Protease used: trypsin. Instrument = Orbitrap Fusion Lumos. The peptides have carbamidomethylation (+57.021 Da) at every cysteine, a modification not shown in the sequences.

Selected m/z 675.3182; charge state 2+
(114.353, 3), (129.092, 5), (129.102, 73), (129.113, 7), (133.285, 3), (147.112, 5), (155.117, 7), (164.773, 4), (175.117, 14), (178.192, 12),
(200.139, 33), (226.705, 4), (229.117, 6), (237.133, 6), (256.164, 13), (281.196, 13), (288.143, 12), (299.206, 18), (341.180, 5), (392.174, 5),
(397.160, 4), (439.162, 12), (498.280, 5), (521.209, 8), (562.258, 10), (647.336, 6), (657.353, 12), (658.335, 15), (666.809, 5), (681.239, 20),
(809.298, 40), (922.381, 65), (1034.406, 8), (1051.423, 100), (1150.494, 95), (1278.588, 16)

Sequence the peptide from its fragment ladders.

Neutral precursor mass: 1348.622 Da, from m/z 675.3182 at charge 2+.

The y ladder begins at 19.018 (water plus a proton) and is read from the C-terminus:
y1 175.117: +156.099 = R
y3 392.174: +217.057 = possibly C(+57.02) + G (order not shown)
y4 521.209: +129.035 = E
y5 681.239: +160.030 = C(+57.02)
y6 809.298: +128.059 = Q
y7 922.381: +113.083 = L/I
y8 1051.423: +129.042 = E
y9 1150.494: +99.071 = V
y10 1278.588: +128.094 = K
From the last y ion to the intact peptide (MH+): 71.04 = A

b series, N-terminal residue first, counted from a proton (1.007):
b2 200.139: +199.132 = possibly A + K (order not shown)
b3 299.206: +99.067 = V

Combined: AKVELQCE[217.057 Da]R. These steps give only the mass of each gap. Leu and Ile weigh the same, so both are written L.

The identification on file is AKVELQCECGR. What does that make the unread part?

The gap of 217.057 is C[Carbamidomethyl]G, calculated 217.052.
Total: 1348.623 Da calculated, 1348.622 Da from the precursor.

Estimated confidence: confident, 99%
Interpreted peaks: imm. R at 129.113; y1 at 175.117; b2 at 200.139; VE internal at 229.117; b3-H2O at 281.196; b3 at 299.206; y3 at 392.174; y4 at 521.209; precursor-NH3++ at 666.809; y5 at 681.239; y6 at 809.298; y7 at 922.381; y8-NH3 at 1034.406; y8 at 1051.423; y9 at 1150.494; y10 at 1278.588